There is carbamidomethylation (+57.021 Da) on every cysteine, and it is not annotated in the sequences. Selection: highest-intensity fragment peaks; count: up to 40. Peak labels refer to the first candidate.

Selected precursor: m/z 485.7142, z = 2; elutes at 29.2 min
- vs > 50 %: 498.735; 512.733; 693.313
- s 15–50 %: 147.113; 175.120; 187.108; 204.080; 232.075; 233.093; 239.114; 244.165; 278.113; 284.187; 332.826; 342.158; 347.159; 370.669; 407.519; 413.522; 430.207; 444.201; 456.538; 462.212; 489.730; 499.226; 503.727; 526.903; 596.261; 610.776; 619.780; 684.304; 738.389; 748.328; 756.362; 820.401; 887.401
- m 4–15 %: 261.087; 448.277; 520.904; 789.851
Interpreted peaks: 175.120 (y1) | 261.087 (b2-NH3) | 278.113 (b2) | 347.159 (y5++) | 596.261 (y4) | 693.313 (y5)
Possible peptides:
- YNPCFNR (95%)
PTMs: only the fixed ones
Formula: C42H59N13O12S
Matched intensity: 20%
Bonds covered: 3 of 6
Order taken from the database: Y1-N2, C4-N6

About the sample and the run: The sample was sourced from Bos taurus. Proteolysis: trypsin. Note that the data were acquired on Q Exactive with HCD fragmentation.